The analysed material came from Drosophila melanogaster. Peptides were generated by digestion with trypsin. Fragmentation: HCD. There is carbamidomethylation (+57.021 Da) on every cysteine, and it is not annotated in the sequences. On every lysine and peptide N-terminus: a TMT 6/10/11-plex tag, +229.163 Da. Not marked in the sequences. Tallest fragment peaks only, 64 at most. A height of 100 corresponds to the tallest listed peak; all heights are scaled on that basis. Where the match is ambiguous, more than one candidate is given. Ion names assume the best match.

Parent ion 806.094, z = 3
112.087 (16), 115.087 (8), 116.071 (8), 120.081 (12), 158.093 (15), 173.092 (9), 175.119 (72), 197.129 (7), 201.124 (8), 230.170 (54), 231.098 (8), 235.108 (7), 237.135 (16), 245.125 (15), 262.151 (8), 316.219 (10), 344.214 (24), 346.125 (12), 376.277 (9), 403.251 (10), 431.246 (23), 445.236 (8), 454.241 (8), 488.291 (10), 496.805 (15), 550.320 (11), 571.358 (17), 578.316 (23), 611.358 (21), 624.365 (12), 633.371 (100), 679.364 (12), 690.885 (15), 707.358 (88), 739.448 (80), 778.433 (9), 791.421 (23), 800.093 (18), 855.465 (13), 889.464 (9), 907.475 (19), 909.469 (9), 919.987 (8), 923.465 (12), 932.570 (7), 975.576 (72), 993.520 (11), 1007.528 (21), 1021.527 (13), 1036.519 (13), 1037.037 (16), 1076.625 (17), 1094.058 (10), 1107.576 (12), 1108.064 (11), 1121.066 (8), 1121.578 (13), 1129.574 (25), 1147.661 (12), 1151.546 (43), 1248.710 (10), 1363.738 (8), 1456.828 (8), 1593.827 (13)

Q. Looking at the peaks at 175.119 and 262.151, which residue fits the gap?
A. With a residue mass of 87.032, serine (S) matches the gap of 87.032.

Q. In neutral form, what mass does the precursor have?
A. 2415.260 Da; that is (m/z − 1.00728) times 3.

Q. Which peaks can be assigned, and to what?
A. 175.119 y_1, 262.151 y_2, 571.358 y_5, 739.448 y_7, 496.805 y_9(2+), 633.371 y_12(2+), 690.885 y_13(2+), 855.465 y_16(2+), 919.987 y_17(2+), 993.520 y_18(2+), 1037.037 y_19(2+), 344.214 b_1, 431.246 b_2, 578.316 b_3, 707.358 b_4, 907.475 b_6, 1036.519 b_7, 1151.546 b_8, 923.465 b_15(2+), 1021.527 b_17(2+), 1121.578 b_19(2+), 158.093 y_1-NH3, 245.125 y_2-NH3, 975.576 y_9-NH3, 488.291 y_9-NH3(2+), 1076.625 y_10-NH3, 1147.661 y_11-NH3, 1248.710 y_12-NH3, 624.365 y_12-H2O(2+), 1363.738 y_13-NH3, 1593.827 y_15-NH3, 889.464 b_6-H2O, 316.219 a_1, 403.251 a_2, 550.320 a_3, 679.364 a_4, 800.093 parent-H2O(3+), 173.092 internal TA, 197.129 internal PV, 201.124 internal VT, 231.098 internal TE, 235.108 internal SF, 346.125 internal TED, 112.087 Imm-R-NH3, 120.081 Imm-F, 230.170 whole tag

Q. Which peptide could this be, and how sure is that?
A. {"NSFEVTEDTATPRPAPVLSR": 0.99}

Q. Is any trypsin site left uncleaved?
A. There are none.

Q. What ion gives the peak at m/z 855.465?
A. Assignment for m/z 855.465: y_16(2+), i.e. the last 16 residues (VTEDTATPRPAPVLSR), charge 2+.

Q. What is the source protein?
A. Alpha-methylacyl-CoA racemase, isoform A (Amacr, Q9VIK0), residues 310 to 329.